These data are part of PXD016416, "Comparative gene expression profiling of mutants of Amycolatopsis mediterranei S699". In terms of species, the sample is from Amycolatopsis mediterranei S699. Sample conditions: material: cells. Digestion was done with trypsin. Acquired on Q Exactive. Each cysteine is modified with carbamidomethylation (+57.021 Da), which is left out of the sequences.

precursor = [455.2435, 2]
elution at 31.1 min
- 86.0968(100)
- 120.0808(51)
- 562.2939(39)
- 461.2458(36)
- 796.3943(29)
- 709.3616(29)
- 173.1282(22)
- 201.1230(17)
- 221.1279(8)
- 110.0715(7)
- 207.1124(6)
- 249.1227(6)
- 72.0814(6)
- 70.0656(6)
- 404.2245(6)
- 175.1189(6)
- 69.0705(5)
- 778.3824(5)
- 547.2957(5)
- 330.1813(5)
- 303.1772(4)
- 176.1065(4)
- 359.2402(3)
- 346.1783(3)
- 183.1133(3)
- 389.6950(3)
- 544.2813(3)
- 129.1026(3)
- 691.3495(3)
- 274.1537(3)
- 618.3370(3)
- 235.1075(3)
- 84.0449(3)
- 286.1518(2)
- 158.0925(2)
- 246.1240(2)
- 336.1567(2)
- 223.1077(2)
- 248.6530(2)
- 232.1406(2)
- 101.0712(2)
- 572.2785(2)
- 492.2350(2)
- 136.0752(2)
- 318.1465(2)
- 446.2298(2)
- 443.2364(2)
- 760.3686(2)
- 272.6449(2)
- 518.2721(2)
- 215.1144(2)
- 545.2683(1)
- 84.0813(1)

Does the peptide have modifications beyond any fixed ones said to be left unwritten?
No.

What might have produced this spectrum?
{"ISFTGTAGR": 0.99}

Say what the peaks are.
86.10 -> Imm-L/I | 120.08 -> Imm-F | 158.09 -> y1-17 | 173.13 -> a2 | 175.12 -> y1 | 183.11 -> b2-18 | 201.12 -> b2 | 207.11 -> internal-SF-28 | 215.11 -> y2-17 | 221.13 -> internal-FT-28 | 232.14 -> y2 | 235.11 -> internal-SF | 249.12 -> internal-FT | 272.64 -> y6-18(2+) | 286.15 -> y3-17 | 303.18 -> y3 | 318.15 -> internal-SFT-18 | 330.18 -> b3-18 | 336.16 -> internal-SFT | 346.18 -> y7-18(2+) | 389.70 -> y8-18(2+) | 404.22 -> y4 | 443.24 -> y5-18 | 461.25 -> y5 | 544.28 -> y6-18 | 545.27 -> y6-17 | 562.29 -> y6 | 691.35 -> y7-18 | 709.36 -> y7 | 778.38 -> y8-18 | 796.39 -> y8

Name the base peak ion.
m/z 86.0968 represents Imm-L/I, namely the immonium ion of leucine or isoleucine.

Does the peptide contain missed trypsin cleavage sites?
No.